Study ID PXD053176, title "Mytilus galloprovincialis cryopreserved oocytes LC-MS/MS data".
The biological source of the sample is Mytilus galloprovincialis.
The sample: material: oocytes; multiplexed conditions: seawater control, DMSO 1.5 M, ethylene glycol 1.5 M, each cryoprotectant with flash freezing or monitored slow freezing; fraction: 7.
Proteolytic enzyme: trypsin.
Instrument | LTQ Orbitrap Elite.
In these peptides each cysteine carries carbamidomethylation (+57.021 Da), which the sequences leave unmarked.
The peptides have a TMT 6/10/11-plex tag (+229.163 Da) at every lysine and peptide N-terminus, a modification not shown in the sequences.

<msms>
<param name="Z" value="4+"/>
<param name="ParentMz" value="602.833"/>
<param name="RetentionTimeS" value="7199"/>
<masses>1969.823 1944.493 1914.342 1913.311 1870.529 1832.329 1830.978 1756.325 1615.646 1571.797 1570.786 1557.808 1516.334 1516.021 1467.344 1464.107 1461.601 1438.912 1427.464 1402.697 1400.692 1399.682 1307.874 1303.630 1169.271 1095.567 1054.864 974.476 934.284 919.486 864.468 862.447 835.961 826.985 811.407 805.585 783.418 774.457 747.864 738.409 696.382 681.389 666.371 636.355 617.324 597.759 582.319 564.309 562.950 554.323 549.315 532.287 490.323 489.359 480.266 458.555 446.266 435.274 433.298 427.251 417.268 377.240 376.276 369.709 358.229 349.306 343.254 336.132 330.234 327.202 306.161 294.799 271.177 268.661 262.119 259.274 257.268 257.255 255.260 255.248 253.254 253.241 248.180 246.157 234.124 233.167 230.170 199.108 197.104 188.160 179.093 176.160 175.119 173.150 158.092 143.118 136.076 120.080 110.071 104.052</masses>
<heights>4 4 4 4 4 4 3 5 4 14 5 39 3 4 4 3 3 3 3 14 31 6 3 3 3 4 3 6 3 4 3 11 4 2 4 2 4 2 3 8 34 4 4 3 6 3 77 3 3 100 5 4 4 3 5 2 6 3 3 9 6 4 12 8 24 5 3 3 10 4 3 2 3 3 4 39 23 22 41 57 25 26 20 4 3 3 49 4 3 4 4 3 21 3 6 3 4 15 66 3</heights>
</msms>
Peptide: QSHVGLPEKYDFNFIR
Assignment confidence: near certain, 99%
Other possibilities: n/a
Formula: C106[13C]8H172N26[15N]2O29; Theoretical neutral mass: 2407.3054 Da; Share of listed intensity explained: 51%; Cleavages seen: 12 of 15; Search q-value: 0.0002; Organism: Mytilus galloprovincialis; Measured neutral mass: 2407.303 Da; Residues whose order the peaks leave open: S2-H3, P7-E8, F14-I15
Explained peaks: 110.071 immonium H, 120.080 immonium F, 136.076 immonium Y, 158.092 y(1)-NH3, 175.119 y(1), 230.170 whole tag, 234.124 internal FN-CO, 262.119 internal FN, 271.177 y(2)-NH3, 330.234 a(1), 358.229 b(1), 369.709 b(5)^2, 417.268 a(2), 427.251 b(2)-H2O, 435.274 y(3), 532.287 y(4)-NH3, 549.315 y(4), 554.323 a(3), 564.309 b(3)-H2O, 582.319 b(3), 636.355 internal KYD, 666.371 y(8)^2, 681.389 b(4), 696.382 y(5), 738.409 b(5), 811.407 y(6), 835.961 y(11)^2, 862.447 internal PEKYD, 864.468 y(12)^2, 974.476 y(7), 1557.808 y(10)